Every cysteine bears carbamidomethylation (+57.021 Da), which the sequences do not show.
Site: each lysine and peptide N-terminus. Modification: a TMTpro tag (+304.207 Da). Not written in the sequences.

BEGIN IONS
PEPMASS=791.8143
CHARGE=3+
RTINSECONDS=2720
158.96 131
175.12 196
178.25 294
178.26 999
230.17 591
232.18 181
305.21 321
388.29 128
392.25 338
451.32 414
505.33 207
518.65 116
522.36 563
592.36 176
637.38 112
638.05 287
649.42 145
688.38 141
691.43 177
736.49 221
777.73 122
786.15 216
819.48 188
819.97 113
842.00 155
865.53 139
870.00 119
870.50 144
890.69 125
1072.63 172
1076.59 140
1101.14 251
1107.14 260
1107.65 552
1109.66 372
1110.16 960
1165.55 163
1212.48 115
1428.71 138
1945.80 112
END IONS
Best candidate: SISVQQEKETIAK, probability 0.99
Modified residues: only the fixed ones
Calculated mass: 2372.4097 Da
Bond coverage: 11 of 12
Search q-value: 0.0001
Source protein: ATP synthase peripheral stalk subunit b, mitochondrial (Atp5pb, Q9CQQ7)
Location: 226-238
Precursor neutral mass: 2372.421 Da
Order not fixed by the main ion series: Q6-E7
Peak identities: 451.32 (y1), 522.36 (y2), 736.49 (y4), 865.53 (y5), 649.42 (y6^2), 842.00 (y9^2), 392.25 (b1), 505.33 (b2), 592.36 (b3), 691.43 (b4), 819.48 (b5), 1076.59 (b7), 870.00 (b10^2), 786.15 (precursor-NH3^3), 305.21 (whole tag), 870.50 (b10^2+i)

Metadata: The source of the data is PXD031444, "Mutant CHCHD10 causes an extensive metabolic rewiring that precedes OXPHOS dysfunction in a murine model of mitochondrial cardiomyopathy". The sample was prepared from Mus musculus. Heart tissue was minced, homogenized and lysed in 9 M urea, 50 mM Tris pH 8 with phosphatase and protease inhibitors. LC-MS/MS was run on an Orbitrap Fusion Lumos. The enzyme used for digestion was trypsin. Data were collected with HCD fragmentation on Orbitrap Fusion Lumos.